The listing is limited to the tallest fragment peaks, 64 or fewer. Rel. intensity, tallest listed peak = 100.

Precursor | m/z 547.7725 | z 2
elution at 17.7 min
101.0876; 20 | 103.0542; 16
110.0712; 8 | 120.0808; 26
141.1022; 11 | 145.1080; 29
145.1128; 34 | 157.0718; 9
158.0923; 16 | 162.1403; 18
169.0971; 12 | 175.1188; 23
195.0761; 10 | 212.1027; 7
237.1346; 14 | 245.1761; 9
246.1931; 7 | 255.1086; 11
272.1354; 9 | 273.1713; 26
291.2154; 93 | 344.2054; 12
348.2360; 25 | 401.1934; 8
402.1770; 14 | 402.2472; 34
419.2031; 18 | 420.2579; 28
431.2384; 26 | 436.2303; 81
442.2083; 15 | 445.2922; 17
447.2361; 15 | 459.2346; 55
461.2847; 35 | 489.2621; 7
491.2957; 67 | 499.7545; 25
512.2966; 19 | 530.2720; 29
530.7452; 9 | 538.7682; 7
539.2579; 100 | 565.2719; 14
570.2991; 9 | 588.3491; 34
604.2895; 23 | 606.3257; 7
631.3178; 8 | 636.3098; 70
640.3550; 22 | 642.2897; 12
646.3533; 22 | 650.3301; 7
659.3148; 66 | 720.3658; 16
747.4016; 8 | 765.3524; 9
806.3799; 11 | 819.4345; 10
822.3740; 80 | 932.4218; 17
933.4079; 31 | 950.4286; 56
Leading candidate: [iTRAQ4plex]-QGEAEFNR 99%
Mods: an iTRAQ 4-plex tag on the N-terminus | Formula: C43[13C]3H71N14[15N]O16 | Calculated monoisotopic mass: 1093.5274 Da | Matched intensity: 47% | Bonds covered: 7 of 7 | Species: Homo sapiens | Order not shown by the fragments: none
Explained peaks: 120.0808 imm. F, 145.1080 whole tag, 158.0923 y1-NH3, 175.1188 y1, 245.1761 a1, 272.1354 y2-NH3, 273.1713 b1, 419.2031 y3-NH3, 431.2384 a3, 436.2303 y3, 442.2083 b3-NH3, 459.2346 b3, 530.2720 b4, 538.7682 precursor-H2O++, 539.2579 precursor-NH3++, 565.2719 y4, 631.3178 a5, 636.3098 y5, 642.2897 b5-NH3, 659.3148 b5, 765.3524 y6, 806.3799 b6, 822.3740 y7

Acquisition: The sample was sourced from Homo sapiens. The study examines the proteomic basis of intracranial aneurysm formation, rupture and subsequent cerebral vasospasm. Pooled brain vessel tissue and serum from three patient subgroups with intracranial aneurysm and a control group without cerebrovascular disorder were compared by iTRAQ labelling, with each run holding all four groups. Digestion: trypsin. The peptide ions were fragmented by HCD; the mass spectrometer was LTQ Orbitrap.